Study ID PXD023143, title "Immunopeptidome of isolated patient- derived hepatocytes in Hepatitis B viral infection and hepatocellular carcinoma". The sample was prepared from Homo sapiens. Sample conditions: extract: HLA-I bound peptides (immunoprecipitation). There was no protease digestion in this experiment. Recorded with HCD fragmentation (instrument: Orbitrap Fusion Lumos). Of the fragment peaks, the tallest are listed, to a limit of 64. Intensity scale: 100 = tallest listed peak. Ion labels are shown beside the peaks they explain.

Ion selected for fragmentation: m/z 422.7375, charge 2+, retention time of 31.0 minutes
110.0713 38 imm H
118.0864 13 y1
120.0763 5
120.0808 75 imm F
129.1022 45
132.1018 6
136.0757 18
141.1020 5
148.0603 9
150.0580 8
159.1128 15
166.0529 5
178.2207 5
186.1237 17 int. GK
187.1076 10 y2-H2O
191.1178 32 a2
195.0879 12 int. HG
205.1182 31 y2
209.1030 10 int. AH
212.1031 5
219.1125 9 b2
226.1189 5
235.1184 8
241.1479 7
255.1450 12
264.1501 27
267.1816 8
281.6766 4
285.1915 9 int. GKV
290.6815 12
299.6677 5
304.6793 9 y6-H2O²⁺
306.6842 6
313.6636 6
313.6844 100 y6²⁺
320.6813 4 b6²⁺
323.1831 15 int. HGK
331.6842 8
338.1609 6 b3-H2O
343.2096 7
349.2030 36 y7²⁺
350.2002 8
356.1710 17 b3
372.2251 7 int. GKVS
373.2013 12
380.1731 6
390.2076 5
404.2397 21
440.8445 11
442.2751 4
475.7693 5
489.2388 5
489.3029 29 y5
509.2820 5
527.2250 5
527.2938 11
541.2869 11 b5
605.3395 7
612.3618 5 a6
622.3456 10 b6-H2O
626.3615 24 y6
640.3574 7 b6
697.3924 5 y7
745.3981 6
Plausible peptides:
  FAHGKVSV: high, 99%
Modified residues: none; Chemical formula: C39H61N11O10; Theoretical neutral mass: 843.4603 Da; Error: +0.2 ppm; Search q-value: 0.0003; Organism: Homo sapiens; Precursor neutral mass: 843.460 Da